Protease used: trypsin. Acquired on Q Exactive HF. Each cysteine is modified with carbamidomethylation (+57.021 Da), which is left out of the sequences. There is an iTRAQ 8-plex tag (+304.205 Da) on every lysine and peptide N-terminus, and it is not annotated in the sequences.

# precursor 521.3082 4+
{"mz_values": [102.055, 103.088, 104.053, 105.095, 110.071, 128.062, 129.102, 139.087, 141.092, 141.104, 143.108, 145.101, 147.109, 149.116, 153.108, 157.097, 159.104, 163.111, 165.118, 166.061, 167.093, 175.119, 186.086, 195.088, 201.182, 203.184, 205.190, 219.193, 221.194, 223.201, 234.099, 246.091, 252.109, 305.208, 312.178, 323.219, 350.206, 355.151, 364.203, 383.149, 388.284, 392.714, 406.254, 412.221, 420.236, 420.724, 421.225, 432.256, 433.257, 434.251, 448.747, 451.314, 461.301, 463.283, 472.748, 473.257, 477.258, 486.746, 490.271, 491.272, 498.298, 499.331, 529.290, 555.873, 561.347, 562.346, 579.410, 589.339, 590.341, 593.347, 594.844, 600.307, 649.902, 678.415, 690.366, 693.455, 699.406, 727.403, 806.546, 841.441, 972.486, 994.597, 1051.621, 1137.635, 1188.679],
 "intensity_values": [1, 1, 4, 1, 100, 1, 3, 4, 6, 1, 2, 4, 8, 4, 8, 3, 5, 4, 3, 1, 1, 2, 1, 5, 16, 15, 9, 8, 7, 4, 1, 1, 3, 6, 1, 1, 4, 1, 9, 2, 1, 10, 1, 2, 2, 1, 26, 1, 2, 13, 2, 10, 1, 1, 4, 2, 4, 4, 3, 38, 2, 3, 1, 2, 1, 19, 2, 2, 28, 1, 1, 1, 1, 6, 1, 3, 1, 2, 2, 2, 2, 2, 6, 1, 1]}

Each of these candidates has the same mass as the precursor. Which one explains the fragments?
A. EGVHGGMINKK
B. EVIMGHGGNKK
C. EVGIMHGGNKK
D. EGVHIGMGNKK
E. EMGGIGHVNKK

Candidate A: EGVHGGMINKK.

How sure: firm, 99%
What each peak is: 102.055: immonium E, 104.053: immonium M, 110.071: immonium H, 129.102: int(GV-28), 157.097: int(GV), 167.093: int(HG-28), 195.088: int(HG), 246.091: int(GGM), 252.109: int(HGG), 305.208: tag ion, 364.203: b4^2, 383.149: int(HGGM), 392.714: b5^2, 406.254: a1, 412.221: b6-18^2, 421.225: b6^2, 434.251: b1, 451.314: y1, 463.283: a2, 486.746: b7^2, 491.272: b2, 498.298: y8^3, 499.331: y3^2, 555.873: y4^2, 562.346: a3, 590.341: b3, 600.307: b9^2, 649.902: y6^2, 678.415: y7^2, 699.406: a4, 727.403: b4, 841.441: b6, 972.486: b7